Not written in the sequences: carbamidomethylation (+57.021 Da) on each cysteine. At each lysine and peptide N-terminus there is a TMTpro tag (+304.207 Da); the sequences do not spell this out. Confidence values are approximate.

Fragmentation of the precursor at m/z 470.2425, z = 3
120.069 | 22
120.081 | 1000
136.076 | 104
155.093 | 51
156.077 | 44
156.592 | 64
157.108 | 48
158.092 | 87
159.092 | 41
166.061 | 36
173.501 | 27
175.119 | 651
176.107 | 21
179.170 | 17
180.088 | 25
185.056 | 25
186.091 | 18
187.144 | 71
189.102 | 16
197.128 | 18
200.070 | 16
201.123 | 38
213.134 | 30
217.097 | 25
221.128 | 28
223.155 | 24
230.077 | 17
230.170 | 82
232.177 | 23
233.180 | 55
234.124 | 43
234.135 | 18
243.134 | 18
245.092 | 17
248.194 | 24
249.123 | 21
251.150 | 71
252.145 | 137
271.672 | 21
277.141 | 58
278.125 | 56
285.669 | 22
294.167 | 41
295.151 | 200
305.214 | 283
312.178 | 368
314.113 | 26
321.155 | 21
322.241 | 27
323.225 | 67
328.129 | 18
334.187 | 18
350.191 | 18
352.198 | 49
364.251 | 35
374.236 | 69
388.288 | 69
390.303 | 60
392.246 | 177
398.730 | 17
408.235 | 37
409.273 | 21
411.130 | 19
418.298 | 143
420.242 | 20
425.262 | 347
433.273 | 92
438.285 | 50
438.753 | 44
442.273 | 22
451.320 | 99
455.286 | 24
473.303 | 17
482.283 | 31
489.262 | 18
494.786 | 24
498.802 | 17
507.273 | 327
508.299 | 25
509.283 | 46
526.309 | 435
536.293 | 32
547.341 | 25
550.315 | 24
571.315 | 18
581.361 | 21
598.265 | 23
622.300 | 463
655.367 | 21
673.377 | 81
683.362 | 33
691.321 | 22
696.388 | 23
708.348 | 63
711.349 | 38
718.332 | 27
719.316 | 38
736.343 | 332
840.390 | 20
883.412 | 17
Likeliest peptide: SDDNFTIHR (prob. 99%)
Mods: only the fixed ones; Chemical formula: C54[13C]7H94N16[15N]2O20; Precursor error: -0.8 ppm; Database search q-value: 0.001; From protein: von Willebrand factor A domain-containing protein 5A (Vwa5al1, D4A1U8); Position in protein: 656-664
Peak assignments: imm. F at 120.081, y2++ at 156.592, y1-H2O+ at 157.108, y1-NH3+ at 158.092, y1+ at 175.119, y3++ at 213.134, int FT-CO at 221.128, int IH-CO at 223.155, int DN at 230.077, int FT at 249.123, int IH at 251.150, y2-H2O+ at 294.167, y2-NH3+ at 295.151, intact tag at 305.214, y2+ at 312.178, int TIH-H2O at 334.187, int TIH at 352.198, a1+ at 364.251, b1+ at 392.246, y3-NH3+ at 408.235, y3+ at 425.262, b2-H2O+ at 489.262, b2+ at 507.273, y4-H2O+ at 508.299, y4-NH3+ at 509.283, y4+ at 526.309, b3+ at 622.300, y5-H2O+ at 655.367, y5+ at 673.377, a4+ at 708.348, b4-H2O+ at 718.332, b4-NH3+ at 719.316, b4+ at 736.343, b5+ at 883.412

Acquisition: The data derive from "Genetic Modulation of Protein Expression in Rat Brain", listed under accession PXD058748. The biological material was derived from Rattus norvegicus. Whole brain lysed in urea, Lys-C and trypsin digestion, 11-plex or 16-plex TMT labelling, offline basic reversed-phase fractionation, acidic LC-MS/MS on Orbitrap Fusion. Recorded for this sample: material: whole brain. Enzyme used for proteolysis: trypsin. Recorded with HCD fragmentation (instrument: Orbitrap Fusion).